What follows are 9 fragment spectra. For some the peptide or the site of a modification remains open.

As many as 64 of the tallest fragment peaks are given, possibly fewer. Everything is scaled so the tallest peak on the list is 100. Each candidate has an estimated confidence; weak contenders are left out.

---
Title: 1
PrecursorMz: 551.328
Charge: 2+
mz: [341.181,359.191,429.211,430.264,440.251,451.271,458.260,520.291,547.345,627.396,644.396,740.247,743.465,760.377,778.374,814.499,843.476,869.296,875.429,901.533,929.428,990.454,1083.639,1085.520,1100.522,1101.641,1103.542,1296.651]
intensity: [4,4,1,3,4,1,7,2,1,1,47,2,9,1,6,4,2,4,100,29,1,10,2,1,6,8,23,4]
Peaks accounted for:
y4 547.345
y5 644.396
y6 743.465
y7 814.499
y8 901.533
y8++ 451.271
b4 359.191
b5 458.260
y3-H2O 430.264
b4-H2O 341.181
b5-H2O 440.251
Likeliest peptide: SISAVPVSK(+86.04)K (probable); else SISAVPVSKK(+86.04) (outside chance)
Same sequence; the site is what is uncertain.
Formula: C49H88N12O16 | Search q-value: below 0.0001 | Protein match: Probable arginine--tRNA ligase, mitochondrial (Rars2, Q3U186) | Location: 27-36

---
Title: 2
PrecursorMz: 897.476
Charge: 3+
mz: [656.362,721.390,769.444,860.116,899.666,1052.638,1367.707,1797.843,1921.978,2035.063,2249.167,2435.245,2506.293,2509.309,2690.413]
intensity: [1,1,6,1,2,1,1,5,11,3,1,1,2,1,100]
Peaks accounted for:
y12 1367.707
y17 1921.978
y18 2035.063
y21 2435.245
y22 2506.293
b6 656.362
b7 769.444
prec 2690.413
Likeliest peptide: IAAGEK(+86.04)IPLSQEEIPLQGHAFEAR (outside chance)

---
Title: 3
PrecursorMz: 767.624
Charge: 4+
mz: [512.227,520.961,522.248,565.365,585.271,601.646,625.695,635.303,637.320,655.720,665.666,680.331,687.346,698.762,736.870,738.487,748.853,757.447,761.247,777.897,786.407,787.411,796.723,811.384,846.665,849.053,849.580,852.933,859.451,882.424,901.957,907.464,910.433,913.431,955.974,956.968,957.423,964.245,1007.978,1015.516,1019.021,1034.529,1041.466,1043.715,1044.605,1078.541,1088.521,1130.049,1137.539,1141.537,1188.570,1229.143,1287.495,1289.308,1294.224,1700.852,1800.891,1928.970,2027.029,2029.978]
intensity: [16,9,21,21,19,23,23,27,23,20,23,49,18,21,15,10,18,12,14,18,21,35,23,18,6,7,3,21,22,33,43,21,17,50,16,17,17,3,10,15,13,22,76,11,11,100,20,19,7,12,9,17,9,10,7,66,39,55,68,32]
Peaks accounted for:
y11++ 736.870
y12++ 786.407
y13 1700.852
y16 2027.029
y17++ 1078.541
y19+++ 796.723
b7 680.331
b8 811.384
b10 1041.466
b14++ 748.853
y12-NH3++ 777.897
y15-NH3++ 955.974
b10-H2O++ 512.227
Likeliest peptide: GHVTGIDMTEVQVEVAKTYLEHHMEK(+86.04) (outside chance); else GHVTGIDMTEVQVEVAK(+86.04)TYLEHHMEK (outside chance)
Same sequence; the site is what is uncertain.

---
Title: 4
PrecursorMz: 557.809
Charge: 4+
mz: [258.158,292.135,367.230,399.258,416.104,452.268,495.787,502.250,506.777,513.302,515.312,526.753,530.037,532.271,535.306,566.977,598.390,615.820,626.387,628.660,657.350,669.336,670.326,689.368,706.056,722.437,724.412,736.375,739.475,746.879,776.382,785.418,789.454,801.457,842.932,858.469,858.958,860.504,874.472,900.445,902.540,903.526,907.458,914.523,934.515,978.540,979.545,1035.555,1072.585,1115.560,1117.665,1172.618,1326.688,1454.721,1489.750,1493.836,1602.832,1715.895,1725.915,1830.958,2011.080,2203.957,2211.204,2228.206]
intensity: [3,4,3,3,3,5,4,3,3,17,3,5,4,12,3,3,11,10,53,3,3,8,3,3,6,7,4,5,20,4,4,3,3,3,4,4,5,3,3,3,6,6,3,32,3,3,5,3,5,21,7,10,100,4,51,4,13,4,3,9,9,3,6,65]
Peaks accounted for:
y5 532.271
y6 669.336
y9 978.540
y10 1035.555
y11 1172.618
y13 1326.688
y14 1489.750
y15 1602.832
y16 1715.895
y16++ 858.469
b3 399.258
b4 513.302
b5 626.387
b6 739.475
b7 902.540
b18 2011.080
y14-H2O++ 736.375
b6-NH3 722.437
a5 598.390
prec 2228.206
Likeliest peptide: IK(+86.04)ANIIYPGHGPVIHNAEAK (probable)
Formula: C102H162N28O28 | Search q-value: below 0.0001 | Protein match: Endoribonuclease LACTB2 (Lactb2, Q99KR3) | Location: 190-209

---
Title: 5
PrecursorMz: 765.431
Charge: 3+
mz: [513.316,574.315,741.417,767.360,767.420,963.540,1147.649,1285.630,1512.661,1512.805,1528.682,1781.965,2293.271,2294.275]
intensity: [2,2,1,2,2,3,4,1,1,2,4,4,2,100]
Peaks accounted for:
y4 513.316
y6 741.417
y10++ 574.315
b7 963.540
b9 1147.649
b15 1781.965
prec 2294.275
Likeliest peptide: RHQK(+86.04)VVEIAPATHLDPQLR (outside chance)

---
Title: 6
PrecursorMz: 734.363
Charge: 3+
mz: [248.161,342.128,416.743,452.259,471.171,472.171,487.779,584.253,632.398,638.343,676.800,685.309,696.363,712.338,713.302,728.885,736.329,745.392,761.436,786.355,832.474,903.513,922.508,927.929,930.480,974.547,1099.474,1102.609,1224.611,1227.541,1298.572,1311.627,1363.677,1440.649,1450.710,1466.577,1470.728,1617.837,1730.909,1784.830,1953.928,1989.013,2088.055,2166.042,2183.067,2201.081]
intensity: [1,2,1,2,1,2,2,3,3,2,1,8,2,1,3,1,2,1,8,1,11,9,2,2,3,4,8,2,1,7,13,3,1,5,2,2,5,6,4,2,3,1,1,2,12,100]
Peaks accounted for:
y2 248.161
y5 632.398
y6 761.436
y7 832.474
y7++ 416.743
y8 903.513
y8++ 452.259
y9 974.547
y9++ 487.779
y10 1102.609
y14 1617.837
y15 1730.909
y16++ 930.480
y17 1989.013
b3 342.128
b4 471.171
b5 584.253
b6 713.302
b9 1099.474
b10 1227.541
b11 1298.572
b12++ 685.309
b13 1440.649
b16++ 927.929
b17 1953.928
b12-NH3++ 676.800
prec 2201.081
Likeliest peptide: DPEEIEKEEQAAAEK(+86.04)AVTK (probable)
Formula: C93H153N23O38 | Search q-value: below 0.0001 | Protein match: Small ribosomal subunit protein uS2 (Rpsa, P14206) | Location: 206-224

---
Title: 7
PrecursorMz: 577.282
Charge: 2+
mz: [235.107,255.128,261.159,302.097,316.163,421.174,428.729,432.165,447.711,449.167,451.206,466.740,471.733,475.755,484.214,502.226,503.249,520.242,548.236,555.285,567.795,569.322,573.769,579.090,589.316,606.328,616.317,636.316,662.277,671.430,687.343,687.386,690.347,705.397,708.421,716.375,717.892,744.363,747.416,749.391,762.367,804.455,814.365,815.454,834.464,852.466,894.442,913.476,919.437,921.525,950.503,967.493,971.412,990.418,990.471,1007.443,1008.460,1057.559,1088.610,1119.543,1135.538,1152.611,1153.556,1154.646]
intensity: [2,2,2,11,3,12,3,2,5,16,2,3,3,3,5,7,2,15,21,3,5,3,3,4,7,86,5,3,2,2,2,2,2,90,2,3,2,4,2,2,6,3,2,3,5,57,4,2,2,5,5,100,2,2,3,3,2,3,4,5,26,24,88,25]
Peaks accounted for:
y4 606.328
y5 705.397
y6 852.466
y7 967.493
b3 302.097
b4 449.167
b5 548.236
b6 762.367
b8 1007.443
b6-H2O 744.363
b8-NH3 990.418
a4 421.174
a5 520.242
prec 1153.556
Likeliest peptide: GEDFVK(+86.04)NMK (probable)
Formula: C50H80N12O17S | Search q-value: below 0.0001 | Protein match: Malate dehydrogenase, mitochondrial (Mdh2, P08249) | Location: 330-338

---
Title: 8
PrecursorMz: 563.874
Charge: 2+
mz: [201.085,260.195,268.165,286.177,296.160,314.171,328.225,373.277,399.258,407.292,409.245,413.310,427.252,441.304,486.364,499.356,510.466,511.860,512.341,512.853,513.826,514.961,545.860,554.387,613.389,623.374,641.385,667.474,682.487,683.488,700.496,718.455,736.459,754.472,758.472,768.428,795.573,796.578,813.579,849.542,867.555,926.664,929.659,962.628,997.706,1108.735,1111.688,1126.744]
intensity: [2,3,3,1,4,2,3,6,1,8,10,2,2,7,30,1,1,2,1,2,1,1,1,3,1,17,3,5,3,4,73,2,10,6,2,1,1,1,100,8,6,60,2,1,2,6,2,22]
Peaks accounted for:
y2 260.195
y3 373.277
y4 486.364
y5 700.496
y6 813.579
y6++ 407.292
y7 926.664
y8 997.706
y8++ 499.356
b2 201.085
b3 314.171
b4 427.252
b5 641.385
b6 754.472
b7 867.555
b3-H2O 296.160
b4-H2O 409.245
b5-H2O 623.374
b6-H2O 736.459
b7-H2O 849.542
b8-H2O 962.628
a3 286.177
a4 399.258
a5 613.389
prec 1126.744
int(LK(+86.04)) 328.225
int(ILK(+86.04)) 441.304
int(AILK(+86.04)) 512.341
int(ILK(+86.04)L) 554.387
Likeliest peptide: EAILK(+86.04)LILK (probable)
Formula: C54H99N11O14 | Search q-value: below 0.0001 | Protein match: Outer mitochondrial transmembrane helix translocase (Atad1, Q9D5T0) | Location: 266-274

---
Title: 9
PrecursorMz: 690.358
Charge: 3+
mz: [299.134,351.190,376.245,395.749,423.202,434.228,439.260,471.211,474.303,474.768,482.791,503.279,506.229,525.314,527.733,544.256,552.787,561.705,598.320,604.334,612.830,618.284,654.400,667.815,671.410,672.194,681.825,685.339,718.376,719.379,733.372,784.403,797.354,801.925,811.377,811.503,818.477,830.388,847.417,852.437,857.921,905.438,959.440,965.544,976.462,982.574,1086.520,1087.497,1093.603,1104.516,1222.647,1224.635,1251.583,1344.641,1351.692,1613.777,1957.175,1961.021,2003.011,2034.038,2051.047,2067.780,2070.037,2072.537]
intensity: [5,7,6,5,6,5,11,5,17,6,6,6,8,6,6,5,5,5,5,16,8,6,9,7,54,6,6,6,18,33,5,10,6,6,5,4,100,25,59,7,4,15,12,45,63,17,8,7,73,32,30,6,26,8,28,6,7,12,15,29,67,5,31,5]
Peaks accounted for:
y4 503.279
y5 604.334
y6 718.376
y7 847.417
y8 976.462
y9 1104.516
y10 1251.583
b5 671.410
b6 818.477
b7 965.544
b8 1093.603
b9 1222.647
b10 1351.692
b11++ 733.372
b14++ 905.438
y7-NH3 830.388
y8-NH3 959.440
y9-H2O 1086.520
y9-NH3 1087.497
y9-NH3++ 544.256
b4-H2O 439.260
b7-NH3++ 474.768
int(FFQ) 423.202
Likeliest peptide: KINTK(+86.04)FFQEENTENLK (probable); else K(+86.04)INTKFFQEENTENLK (outside chance)
Same sequence; the site is what is uncertain.
Formula: C92H145N23O31 | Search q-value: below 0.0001 | Protein match: 26S proteasome non-ATPase regulatory subunit 12 (Psmd12, Q9D8W5) | Location: 208-223

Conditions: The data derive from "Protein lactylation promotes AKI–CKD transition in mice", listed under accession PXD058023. The biological source of the sample is Mus musculus. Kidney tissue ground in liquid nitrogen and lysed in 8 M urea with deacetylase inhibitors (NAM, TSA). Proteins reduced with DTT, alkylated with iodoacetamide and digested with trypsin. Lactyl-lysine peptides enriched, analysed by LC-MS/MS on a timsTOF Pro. Enzyme used for proteolysis: trypsin. Data were collected on timsTOF Pro. These are deconvoluted peaks, so an ion of higher charge, the precursor included, can appear at its 1+ m/z.